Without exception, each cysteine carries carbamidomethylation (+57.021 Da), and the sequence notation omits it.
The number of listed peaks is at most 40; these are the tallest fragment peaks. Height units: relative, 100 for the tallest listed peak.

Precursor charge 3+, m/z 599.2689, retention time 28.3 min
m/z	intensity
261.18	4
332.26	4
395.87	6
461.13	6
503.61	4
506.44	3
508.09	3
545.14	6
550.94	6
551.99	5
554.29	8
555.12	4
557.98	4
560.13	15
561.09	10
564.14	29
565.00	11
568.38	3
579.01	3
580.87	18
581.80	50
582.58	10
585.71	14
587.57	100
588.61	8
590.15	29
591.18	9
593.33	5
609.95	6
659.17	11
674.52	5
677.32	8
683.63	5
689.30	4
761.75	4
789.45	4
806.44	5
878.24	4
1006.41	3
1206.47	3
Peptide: EGEDFVEAETVEEANK
Assignment confidence: 0.99
Monoisotopic mass: 1794.7796 Da | Explained intensity: 31% | Bonds covered: 10 of 15 | Measured neutral mass: 1794.785 Da
Ions assigned:
y_2+: 261.18
y_3+: 332.26
y_7++: 395.87
y_4+: 461.13
b_9++: 503.61
b_10++: 554.29
b_5-H2O+ or y_10++: 560.13
y_5+: 590.15
y_5+ 13C: 591.18
p-H2O+++: 593.33
y_11++: 609.95
b_6-H2O+ or b_12-H2O++: 659.17
b_6+: 677.32
y_12++: 683.63
y_6+: 689.30
b_7+: 806.44
b_9+: 1006.41
b_11+: 1206.47

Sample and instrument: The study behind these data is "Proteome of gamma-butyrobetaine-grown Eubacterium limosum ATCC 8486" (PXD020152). Sample from Eubacterium limosum. Conditions of this sample: strain: ATCC 8486; genome: CP019962.1; material: cells; treatment: gamma-butyrobetaine as growth substrate; dose: 50 mM; medium: defined anaerobic low salt medium. Digestion protease: trypsin. MS/MS acquired on Orbitrap Fusion. Fragment m/z values are accurate only to about 0.5.